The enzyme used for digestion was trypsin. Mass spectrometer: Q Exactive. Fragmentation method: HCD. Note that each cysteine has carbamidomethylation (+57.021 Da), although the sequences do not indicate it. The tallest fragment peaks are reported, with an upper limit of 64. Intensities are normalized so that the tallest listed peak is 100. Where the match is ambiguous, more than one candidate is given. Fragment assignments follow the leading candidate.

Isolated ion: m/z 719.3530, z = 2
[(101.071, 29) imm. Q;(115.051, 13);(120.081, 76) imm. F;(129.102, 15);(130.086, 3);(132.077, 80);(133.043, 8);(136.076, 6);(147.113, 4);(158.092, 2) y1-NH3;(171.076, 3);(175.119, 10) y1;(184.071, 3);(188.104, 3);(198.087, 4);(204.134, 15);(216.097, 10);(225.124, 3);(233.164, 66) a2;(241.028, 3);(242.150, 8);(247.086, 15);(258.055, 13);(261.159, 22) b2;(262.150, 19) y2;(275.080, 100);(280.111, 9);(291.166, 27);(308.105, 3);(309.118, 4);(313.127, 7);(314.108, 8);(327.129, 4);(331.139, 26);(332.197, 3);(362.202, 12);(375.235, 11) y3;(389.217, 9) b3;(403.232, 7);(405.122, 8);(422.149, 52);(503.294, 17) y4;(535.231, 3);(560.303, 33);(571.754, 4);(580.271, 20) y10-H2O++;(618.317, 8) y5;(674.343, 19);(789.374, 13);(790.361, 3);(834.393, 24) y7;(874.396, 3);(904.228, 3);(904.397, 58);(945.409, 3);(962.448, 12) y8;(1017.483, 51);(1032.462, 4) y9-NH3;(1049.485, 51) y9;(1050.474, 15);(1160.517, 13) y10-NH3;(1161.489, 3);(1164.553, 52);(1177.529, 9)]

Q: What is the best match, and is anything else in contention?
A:
- FLQSQDTDQLSR: very strong
Probably co-isolated: NCFIDDNPTASGK [z=2] - 147.113 [y1] | 204.134 [y2] | 275.080 [b2] | 291.166 [y3] | 362.202 [y4] | 422.149 [b3] | 535.231 [b4] | 560.303 [y6] | 674.343 [y7] | 789.374 [y8] | 904.397 [y9] | 1017.483 [y10] | 1164.553 [y11]